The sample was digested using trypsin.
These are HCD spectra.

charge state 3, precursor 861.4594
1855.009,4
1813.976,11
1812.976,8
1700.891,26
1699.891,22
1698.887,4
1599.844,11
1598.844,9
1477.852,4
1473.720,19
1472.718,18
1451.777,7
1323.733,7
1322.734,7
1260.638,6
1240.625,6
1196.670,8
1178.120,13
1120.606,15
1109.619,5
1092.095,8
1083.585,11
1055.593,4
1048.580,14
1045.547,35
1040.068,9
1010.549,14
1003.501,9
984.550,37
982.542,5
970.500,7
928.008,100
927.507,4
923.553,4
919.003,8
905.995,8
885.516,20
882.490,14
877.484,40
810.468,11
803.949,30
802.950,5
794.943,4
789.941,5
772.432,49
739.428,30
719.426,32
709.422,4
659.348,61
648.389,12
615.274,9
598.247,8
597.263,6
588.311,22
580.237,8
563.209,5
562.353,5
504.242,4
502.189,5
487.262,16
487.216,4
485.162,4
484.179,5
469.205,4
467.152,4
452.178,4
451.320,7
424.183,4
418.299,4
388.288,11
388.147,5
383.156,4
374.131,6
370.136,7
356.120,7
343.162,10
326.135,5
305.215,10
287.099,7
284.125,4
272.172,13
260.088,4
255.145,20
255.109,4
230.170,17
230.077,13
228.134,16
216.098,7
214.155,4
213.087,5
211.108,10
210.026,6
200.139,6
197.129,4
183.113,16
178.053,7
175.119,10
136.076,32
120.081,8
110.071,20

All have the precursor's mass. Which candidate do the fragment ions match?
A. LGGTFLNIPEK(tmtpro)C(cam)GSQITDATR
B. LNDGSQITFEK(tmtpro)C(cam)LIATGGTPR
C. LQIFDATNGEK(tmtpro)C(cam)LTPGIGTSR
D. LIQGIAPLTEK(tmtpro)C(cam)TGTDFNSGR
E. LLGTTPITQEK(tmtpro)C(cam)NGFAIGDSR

It is B, LNDGSQITFEK(tmtpro)C(cam)LIATGGTPR. Tally of matched b and y ions: 4 for A, 23 for B, 1 for C, 1 for D and 1 for E.

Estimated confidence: 99%
Fragment annotation: y1 = 175.119 | y2 = 272.172 | y5 = 487.262 | y6 = 588.311 | y7 = 659.348 | y8 = 772.432 | y9 = 885.516 | y10 = 1045.547 | y11 = 1477.852 | y11^2 = 739.428 | y12^2 = 803.949 | y13^2 = 877.484 | y14 = 1855.009 | y14^2 = 928.008 | y15^2 = 984.550 | y16^2 = 1048.580 | y17^2 = 1092.095 | y18^2 = 1120.606 | y19^2 = 1178.120 | b2 = 228.134 | b3 = 343.162 | b5 = 487.216 | b6 = 615.274 | y2-17 = 255.145 | y12-18^2 = 794.943 | y14-18^2 = 919.003 | y16-17^2 = 1040.068 | y17-17^2 = 1083.585 | b2-17 = 211.108 | b3-17 = 326.135 | b4-17 = 383.156 | b5-18 = 469.205 | b6-18 = 597.263 | b6-17 = 598.247 | a2 = 200.139 | internal SQ = 216.098 | internal ND = 230.077 | internal DGS = 260.088 | internal NDG = 287.099 | internal NDGS = 374.131 | internal DGSQ = 388.147 | internal EK(tmtpro) = 562.353 | internal FEK(tmtpro) = 709.422 | internal TFEK(tmtpro) = 810.468 | imm F = 120.081 | cleaved tag = 305.215